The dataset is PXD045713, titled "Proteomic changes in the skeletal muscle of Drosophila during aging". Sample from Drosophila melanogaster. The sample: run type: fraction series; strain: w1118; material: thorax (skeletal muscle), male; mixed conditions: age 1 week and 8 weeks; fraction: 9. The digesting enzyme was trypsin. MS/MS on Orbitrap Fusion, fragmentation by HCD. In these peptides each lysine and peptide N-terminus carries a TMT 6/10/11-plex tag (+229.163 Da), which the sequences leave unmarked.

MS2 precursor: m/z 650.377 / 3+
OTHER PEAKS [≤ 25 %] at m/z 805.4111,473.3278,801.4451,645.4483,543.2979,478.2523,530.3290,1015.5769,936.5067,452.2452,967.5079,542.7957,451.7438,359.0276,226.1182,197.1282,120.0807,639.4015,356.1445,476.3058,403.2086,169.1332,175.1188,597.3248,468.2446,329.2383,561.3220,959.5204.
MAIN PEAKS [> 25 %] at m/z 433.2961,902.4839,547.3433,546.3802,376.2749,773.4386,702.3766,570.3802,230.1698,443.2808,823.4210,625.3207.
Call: VFAPEEISAMVLGK - 0.99
Modified residues: only the fixed ones
Monoisotopic mass: 1948.1109 Da
Intensity explained: 49%
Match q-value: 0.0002
Source protein: Endoplasmic reticulum chaperone BiP (Hsc70-3, P29844)
Position in protein: 139-152
Organism: Drosophila melanogaster
Measured neutral mass: 1948.109 Da
Order not shown by the fragments: P4-E5, I7-M10
Marked peaks:
120.0807  immonium F
230.1698  whole tag
329.2383  b1
356.1445  internal-PEE
376.2749  y1
433.2961  y2
476.3058  b2
546.3802  y3
547.3433  b3
645.4483  y4
773.4386  b5
902.4839  b6